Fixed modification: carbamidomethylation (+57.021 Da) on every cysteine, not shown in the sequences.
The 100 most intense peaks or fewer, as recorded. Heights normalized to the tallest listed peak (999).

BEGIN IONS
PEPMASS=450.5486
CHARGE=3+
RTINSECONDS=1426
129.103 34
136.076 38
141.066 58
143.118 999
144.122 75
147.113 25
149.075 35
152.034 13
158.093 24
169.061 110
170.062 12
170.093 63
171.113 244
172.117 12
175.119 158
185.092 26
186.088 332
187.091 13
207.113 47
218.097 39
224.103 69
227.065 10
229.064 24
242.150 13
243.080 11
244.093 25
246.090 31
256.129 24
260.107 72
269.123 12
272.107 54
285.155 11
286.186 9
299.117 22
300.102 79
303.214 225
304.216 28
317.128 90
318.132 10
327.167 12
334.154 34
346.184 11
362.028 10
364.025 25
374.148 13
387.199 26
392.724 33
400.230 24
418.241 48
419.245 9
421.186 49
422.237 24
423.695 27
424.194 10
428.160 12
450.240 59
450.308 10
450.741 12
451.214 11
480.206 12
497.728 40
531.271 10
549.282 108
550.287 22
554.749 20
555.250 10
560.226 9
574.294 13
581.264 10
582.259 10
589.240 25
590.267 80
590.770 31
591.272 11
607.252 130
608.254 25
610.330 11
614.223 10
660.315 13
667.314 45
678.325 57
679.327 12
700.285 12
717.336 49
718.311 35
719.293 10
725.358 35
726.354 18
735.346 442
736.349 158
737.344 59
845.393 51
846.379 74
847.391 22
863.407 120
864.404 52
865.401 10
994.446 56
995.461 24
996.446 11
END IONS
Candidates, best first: {"AVANMQGEMDRK": 0.99}
Modifications: none
Elemental formula: C53H92N18O19S2
Theoretical neutral mass: 1348.6228 Da
Intensity explained: 69%
Bond coverage: 10 of 11
Source protein: Zinc finger MYND domain-containing protein 11 (ZMYND11, Q15326)
Residues: 516-527
Organism: Homo sapiens
Precursor neutral mass: 1348.624 Da
Matched peaks:
129.103 y1-H2O
143.118 a2
144.122 a2 13C
147.113 y1
158.093 internal AN-CO
171.113 b2
172.117 b2 13C
186.088 internal AN
187.091 internal AN 13C
218.097 internal NM-CO
242.150 b3
246.090 internal NM
260.107 internal MQ
285.155 internal VAN
286.186 y2-NH3
303.214 y2
304.216 y2 13C
317.128 internal ANM
318.132 internal ANM 13C
374.148 internal NMQ
400.230 y3-H2O
418.241 y3
419.245 y3 13C
423.695 y7-NH3 2+
424.194 y7-NH3 2+ 13C
497.728 y8 2+
531.271 y4-H2O
549.282 y4
550.287 y4 13C
554.749 y9 2+
555.250 y9 2+ 13C
581.264 y10-H2O 2+
590.267 y10 2+
590.770 y10 2+ 13C
591.272 y10 2+ 13C2
660.315 y5-H2O
678.325 y5
679.327 y5 13C
717.336 y6-H2O
735.346 y6
736.349 y6 13C
845.393 y7-H2O
846.379 y7-NH3
847.391 y7-NH3 13C
863.407 y7
864.404 y7 13C
865.401 y7 13C2
994.446 y8

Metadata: Organism of origin: Homo sapiens. enzyme=trypsin. The spectra were recorded with HCD fragmentation.